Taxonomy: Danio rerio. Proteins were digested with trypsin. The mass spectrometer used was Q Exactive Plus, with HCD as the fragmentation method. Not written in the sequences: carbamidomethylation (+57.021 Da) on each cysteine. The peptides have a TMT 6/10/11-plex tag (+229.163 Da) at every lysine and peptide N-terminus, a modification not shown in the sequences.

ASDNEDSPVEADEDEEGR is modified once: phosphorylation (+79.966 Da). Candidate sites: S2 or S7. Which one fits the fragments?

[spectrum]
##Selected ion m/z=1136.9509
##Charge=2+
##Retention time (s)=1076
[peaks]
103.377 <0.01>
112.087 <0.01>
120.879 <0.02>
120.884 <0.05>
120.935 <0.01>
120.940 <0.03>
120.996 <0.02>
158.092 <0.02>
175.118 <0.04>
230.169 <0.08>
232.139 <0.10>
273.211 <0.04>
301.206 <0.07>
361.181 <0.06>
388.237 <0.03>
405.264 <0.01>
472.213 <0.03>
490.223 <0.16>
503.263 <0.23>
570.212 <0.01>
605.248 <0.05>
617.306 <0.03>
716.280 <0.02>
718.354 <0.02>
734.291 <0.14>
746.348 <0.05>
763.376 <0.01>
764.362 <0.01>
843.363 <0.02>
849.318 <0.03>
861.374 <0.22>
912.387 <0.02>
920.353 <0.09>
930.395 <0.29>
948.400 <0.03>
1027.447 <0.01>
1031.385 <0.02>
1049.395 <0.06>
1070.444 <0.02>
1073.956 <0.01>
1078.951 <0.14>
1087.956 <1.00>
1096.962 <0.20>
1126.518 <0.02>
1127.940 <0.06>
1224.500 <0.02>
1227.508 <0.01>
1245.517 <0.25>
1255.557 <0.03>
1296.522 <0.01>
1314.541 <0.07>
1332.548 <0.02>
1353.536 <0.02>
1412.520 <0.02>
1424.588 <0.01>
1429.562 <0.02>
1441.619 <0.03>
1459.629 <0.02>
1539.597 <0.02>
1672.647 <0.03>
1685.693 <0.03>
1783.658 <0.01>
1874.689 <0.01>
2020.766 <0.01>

On the basis of b3+ at 503.263, b5+ at 746.348 and b6+ at 861.374, the site that fits is S7, not S2. The modified residue is S7: ASDNEDS[+79.9663]PVEADEDEEGR.

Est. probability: 0.99
Identified fragments:
112.09,imm R-NH3
158.09,y1-NH3+
175.12,y1+
230.17,tag ion
232.14,y2+
273.21,a1+
301.21,b1+
361.18,y3+
388.24,b2+
472.21,y4-H2O+
490.22,y4+
503.26,b3+
605.25,y5+
617.31,b4+
716.28,y6-H2O+
718.35,a5+
734.29,y6+
746.35,b5+
843.36,b6-H2O+
849.32,y7+
861.37,b6+
920.35,y8+
930.40,b7-H3PO4+
1027.45,b8-H3PO4+
1031.39,y9-H2O+
1049.40,y9+
1087.96,prec-H3PO4++
1126.52,b9-H3PO4+
1127.94,prec-H2O++
1224.50,b9+
1227.51,y11-H2O+
1245.52,y11+
1255.56,b10-H3PO4+
1314.54,y12-H3PO4+
1353.54,b10+
1412.52,y12+
1429.56,y13-H3PO4+
1441.62,b12-H3PO4+
1539.60,b12+
1672.65,y15-H3PO4+
1685.69,b14-H3PO4+
1783.66,b14+